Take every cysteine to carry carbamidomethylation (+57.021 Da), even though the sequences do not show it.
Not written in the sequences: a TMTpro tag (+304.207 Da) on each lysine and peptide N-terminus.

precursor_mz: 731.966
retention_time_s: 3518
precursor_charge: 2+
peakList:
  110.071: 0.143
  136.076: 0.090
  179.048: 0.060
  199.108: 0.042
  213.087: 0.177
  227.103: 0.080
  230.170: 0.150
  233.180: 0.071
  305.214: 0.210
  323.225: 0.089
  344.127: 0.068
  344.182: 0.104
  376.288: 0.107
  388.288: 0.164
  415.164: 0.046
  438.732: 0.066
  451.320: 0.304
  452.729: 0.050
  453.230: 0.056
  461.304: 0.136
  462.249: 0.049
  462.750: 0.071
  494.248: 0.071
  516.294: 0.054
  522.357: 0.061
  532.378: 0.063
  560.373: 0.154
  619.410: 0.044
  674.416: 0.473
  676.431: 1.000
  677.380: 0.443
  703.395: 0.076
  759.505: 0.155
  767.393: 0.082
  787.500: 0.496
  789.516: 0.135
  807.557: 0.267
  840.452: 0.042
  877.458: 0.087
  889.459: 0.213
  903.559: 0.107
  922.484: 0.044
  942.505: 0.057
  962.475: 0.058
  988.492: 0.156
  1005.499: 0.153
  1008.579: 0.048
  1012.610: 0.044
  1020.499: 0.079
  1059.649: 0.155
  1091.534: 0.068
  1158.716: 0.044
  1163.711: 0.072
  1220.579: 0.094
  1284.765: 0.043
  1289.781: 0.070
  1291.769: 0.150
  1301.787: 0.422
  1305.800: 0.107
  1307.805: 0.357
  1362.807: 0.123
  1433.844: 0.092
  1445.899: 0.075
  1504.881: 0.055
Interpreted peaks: 451.320 y1 +K, 676.431 y3 +PQ, 789.516 y4 +L, 903.559 y5 +N, 1059.649 y7 +GV, 461.304 b2 +VG, 560.373 b3 +V, 674.416 b4 +N, 787.500 b5 +L, 1012.610 b7 +PQ, 376.288 a1, 532.378 a3, 759.505 a5, 305.214 cleaved tag
What it could be:
- VGVNLPQK (confidence 0.99)
PTMs: only the fixed ones
Formula: C54[13C]14H117N13[15N]4O17
Monoisotopic mass: 1461.9164 Da
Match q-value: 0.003
Protein's organism: Rattus norvegicus
Observed mass: 1461.917 Da
Residues whose order the peaks leave open: P6-Q7

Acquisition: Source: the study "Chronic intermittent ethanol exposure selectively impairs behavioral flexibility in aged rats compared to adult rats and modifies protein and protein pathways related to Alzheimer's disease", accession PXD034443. The specimen is from Rattus norvegicus. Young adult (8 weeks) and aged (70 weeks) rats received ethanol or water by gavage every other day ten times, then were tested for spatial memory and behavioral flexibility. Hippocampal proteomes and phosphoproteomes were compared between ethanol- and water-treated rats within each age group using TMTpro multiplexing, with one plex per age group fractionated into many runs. Sample conditions: material: hippocampus; time: young adult (8 weeks old at start); tmt mix: ethanol gavage and water gavage rats; fraction: 14. For digestion, trypsin was used. The measurements were made on Q Exactive HF.